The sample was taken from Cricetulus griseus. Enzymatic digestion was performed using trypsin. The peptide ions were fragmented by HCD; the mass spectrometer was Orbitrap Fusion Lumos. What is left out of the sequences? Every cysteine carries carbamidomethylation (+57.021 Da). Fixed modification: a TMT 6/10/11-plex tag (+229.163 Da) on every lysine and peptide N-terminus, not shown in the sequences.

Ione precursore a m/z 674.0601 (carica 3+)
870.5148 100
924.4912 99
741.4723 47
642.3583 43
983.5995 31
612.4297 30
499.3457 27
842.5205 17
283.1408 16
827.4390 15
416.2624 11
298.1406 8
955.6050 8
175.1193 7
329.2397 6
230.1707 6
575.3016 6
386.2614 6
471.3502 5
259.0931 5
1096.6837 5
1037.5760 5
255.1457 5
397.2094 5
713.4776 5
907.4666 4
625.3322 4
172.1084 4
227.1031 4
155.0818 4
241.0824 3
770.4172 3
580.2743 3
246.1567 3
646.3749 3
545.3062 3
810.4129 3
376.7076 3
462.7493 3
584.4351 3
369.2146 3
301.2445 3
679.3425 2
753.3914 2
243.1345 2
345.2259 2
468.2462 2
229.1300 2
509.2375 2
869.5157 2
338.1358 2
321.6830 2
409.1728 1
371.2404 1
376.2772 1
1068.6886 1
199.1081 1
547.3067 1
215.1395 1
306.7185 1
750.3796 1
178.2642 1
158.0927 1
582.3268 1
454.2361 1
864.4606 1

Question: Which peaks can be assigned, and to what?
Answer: 155.0818 [internal PG]; 158.0927 [y1-NH3]; 175.1193 [y1]; 199.1081 [internal PE-CO]; 215.1395 [internal LE-CO]; 227.1031 [internal PE]; 229.1300 [y2-NH3]; 230.1707 [cleaved tag]; 241.0824 [internal EE-H2O]; 243.1345 [internal LE]; 246.1567 [y2]; 259.0931 [internal EE]; 283.1408 [internal PGQ]; 298.1406 [internal PEA]; 301.2445 [a1]; 321.6830 [y6(2+)]; 329.2397 [b1]; 345.2259 [y3]; 376.7076 [y7-H2O(2+)]; 386.2614 [b2]; 397.2094 [internal PEAV]; 416.2624 [y4]; 454.2361 [y9-NH3(2+)]; 462.7493 [y9(2+)]; 468.2462 [internal PEAVA]; 471.3502 [a3]; 499.3457 [b3]; 509.2375 [internal PGQPE]; 545.3062 [y5]; 580.2743 [internal PGQPEA]; 584.4351 [a4]; 612.4297 [b4]; 625.3322 [y6-NH3]; 642.3583 [y6]; 713.4776 [a5]; 741.4723 [b5]; 753.3914 [y7-NH3]; 770.4172 [y7]; 810.4129 [y8-NH3]; 827.4390 [y8]; 842.5205 [a6]; 870.5148 [b6]; 907.4666 [y9-NH3]; 924.4912 [y9]; 955.6050 [a7]; 983.5995 [b7]; 1037.5760 [y10]; 1068.6886 [a8]; 1096.6837 [b8]

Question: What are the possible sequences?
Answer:
1) VGLLEELLPGQPEAVAR (prob. 0.99)

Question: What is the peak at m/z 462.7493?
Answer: m/z 462.7493 is labelled y9(2+), which refers to the last 9 residues (PGQPEAVAR), charge 2+.